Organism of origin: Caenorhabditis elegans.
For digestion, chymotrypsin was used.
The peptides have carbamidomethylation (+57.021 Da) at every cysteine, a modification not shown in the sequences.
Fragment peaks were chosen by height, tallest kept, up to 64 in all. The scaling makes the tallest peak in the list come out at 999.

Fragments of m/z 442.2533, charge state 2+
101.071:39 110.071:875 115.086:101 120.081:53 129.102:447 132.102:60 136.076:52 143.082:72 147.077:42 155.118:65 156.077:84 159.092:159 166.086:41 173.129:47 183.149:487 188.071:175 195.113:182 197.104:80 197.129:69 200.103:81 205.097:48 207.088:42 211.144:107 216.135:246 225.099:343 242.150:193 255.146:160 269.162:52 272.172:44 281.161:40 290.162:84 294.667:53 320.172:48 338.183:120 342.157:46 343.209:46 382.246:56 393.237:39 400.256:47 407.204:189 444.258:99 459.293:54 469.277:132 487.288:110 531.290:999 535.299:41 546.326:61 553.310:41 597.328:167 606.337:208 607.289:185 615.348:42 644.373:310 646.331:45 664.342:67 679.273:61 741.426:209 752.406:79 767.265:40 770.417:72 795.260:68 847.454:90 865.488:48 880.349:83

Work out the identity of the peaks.
132.10 is y1 +L, 459.29 is y4 +KAQ, 546.33 is y5 +S, 225.10 is b2 +HS, 338.18 is b3 +L, 553.31 is b5 +SK, 752.41 is b7 +AQ, 242.15 is y2-18, 207.09 is b2-18, 320.17 is b3-18, 407.20 is b4-18, 535.30 is b5-18, 606.34 is b6-18, 197.10 is a2, 400.26 is internal-LSKA, 101.07 is imm(Q), 110.07 is imm(H)

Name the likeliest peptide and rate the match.
- HSLSKAQL	99%

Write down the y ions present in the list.
y1, y4 and y5.

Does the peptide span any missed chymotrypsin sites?
Uncut after L3; total 1.

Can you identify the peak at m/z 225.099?
Peak m/z 225.099 -> b2: the first 2 residues (HS), charge 1+.